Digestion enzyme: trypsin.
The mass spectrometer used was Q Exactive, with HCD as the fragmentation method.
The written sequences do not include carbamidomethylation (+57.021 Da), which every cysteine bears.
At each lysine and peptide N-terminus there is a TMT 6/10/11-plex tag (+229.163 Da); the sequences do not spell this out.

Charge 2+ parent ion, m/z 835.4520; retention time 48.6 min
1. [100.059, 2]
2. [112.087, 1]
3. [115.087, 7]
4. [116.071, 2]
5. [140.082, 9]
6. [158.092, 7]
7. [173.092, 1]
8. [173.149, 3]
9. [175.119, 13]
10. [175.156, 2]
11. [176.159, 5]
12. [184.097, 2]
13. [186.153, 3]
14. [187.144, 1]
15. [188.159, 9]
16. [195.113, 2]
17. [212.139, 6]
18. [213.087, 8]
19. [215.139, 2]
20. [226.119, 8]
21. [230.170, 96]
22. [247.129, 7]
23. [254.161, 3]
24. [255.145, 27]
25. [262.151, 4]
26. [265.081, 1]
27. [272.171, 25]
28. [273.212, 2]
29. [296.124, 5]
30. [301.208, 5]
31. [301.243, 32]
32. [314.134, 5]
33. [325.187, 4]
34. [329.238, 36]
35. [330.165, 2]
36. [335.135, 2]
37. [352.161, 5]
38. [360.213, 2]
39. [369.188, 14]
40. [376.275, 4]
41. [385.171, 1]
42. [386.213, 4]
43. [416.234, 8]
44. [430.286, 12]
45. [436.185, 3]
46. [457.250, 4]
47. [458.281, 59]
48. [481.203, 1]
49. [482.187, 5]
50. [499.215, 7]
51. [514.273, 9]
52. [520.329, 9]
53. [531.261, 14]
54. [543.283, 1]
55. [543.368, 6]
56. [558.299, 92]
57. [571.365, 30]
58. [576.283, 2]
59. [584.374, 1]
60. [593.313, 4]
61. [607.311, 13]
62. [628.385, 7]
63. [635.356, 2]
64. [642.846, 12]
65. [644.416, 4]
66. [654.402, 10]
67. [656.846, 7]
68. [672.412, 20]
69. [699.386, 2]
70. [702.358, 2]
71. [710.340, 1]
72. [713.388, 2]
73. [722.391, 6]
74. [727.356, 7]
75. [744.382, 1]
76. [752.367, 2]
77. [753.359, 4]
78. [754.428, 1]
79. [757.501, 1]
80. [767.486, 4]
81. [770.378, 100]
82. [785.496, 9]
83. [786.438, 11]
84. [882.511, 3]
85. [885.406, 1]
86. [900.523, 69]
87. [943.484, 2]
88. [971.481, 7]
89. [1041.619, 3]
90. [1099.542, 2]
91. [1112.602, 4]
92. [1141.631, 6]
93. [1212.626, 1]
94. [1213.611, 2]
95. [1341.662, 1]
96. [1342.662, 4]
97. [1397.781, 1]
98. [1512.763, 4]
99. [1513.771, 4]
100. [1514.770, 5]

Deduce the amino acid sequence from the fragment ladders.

Charge 2+ and m/z 835.4520 put the neutral mass of the precursor at 1668.889 Da.

y series, read from the C-terminus, beginning at water plus a proton (19.018):
y1 175.119: +156.101 = R
y2 272.171: +97.052 = P
y3 386.213: +114.042 = N
y4 457.250: +71.037 = A
y5 558.299: +101.049 = T
y7 770.378: +212.079 = possibly D + P (order not shown)
y8 885.406: +115.028 = D
y10 1099.542: +214.136 = possibly L/I + T (order not shown)
y11 1212.626: +113.084 = L/I
y12 1341.662: +129.036 = E
From the last y ion to the intact peptide (MH+): 328.23 = V with the terminal +229.16

b ladder from the N-terminus, baseline proton = 1.007:
b1 329.238: +328.231 = V with the terminal +229.16
b2 458.281: +129.043 = E
b3 571.365: +113.084 = L/I
b4 672.412: +101.047 = T
b5 785.496: +113.084 = L/I
b6 900.523: +115.027 = D
b8 1112.602: +212.079 = possibly D + P (order not shown)

That gives VELTLD[212.079 Da]TANPR; these steps do not settle the rest. Mass does not tell L from I, so L stands for either.

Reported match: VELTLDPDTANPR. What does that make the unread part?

212.079 Da is PD, whose residues add up to 212.080.
Whole peptide: calculated 1668.889 Da, measured 1668.889.

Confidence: 0.99
Interpreted peaks: 112.087 (imm. R-NH3); 158.092 (y1-NH3); 173.092 (TA internal); 175.119 (y1); 187.144 (LT-CO internal); 213.087 (DP internal); 215.139 (LT internal); 230.170 (tag ion); 254.161 (y2-H2O); 255.145 (y2-NH3); 272.171 (y2); 296.124 (PDT-H2O internal); 301.243 (a1); 314.134 (PDT internal); 329.238 (b1); 330.165 (TLD internal); 369.188 (y3-NH3); 385.171 (PDTA internal); 386.213 (y3); 430.286 (a2); 457.250 (y4); 458.281 (b2); 499.215 (PDTAN internal); 543.368 (a3); 558.299 (y5); 571.365 (b3); 644.416 (a4); 654.402 (b4-H2O); 672.412 (b4); 752.367 (y7-H2O); 753.359 (y7-NH3); 757.501 (a5); 767.486 (b5-H2O); 770.378 (y7); 785.496 (b5); 882.511 (b6-H2O); 885.406 (y8); 900.523 (b6); 1099.542 (y10); 1112.602 (b8); 1212.626 (y11); 1341.662 (y12)